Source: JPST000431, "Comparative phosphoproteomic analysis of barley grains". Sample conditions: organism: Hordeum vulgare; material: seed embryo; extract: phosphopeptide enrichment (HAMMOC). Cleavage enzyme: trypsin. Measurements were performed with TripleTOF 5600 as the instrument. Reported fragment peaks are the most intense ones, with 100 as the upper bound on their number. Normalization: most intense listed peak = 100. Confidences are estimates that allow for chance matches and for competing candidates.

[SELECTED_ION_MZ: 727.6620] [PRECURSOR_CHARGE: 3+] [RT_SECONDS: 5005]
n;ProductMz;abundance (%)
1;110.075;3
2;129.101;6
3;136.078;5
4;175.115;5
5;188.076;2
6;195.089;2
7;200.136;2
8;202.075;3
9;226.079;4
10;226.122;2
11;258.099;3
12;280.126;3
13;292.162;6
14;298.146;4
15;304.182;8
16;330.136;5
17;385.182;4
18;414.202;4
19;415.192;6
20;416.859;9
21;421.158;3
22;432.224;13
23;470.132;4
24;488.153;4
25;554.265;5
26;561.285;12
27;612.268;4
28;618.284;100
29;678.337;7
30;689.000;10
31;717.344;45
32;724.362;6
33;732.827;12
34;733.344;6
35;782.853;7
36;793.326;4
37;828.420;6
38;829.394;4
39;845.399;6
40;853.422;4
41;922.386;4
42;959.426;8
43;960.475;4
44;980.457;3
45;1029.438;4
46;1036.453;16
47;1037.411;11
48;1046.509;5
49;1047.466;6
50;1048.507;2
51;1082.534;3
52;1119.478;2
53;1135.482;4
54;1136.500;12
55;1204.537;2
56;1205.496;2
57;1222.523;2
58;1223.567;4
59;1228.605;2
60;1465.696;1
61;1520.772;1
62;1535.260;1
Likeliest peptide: KYEQEDQDVSNQVGEQER [very likely]
Mods: none
Monoisotopic mass: 2179.9618 Da
Mass error: +1.1 ppm
Share of listed intensity explained: 49%
Bonds covered: 9 of 17
Observed mass: 2179.964 Da
Residues the ladder does not order: K1-Y2, E3-D6, Q7-V9, G14-E15, Q16-E17
Ions assigned: 136.078 = imm Y | 175.115 = y1 | 292.162 = b2 | 330.136 = internal SNQ | 414.202 = y3-H2O | 415.192 = y3-NH3 | 432.224 = y3 | 618.284 = y5 | 717.344 = y6 | 732.827 = b12++ | 793.326 = b6 | 845.399 = y7 | 1029.438 = y9-NH3 | 1135.482 = b9 | 1205.496 = b10-NH3 | 1222.523 = b10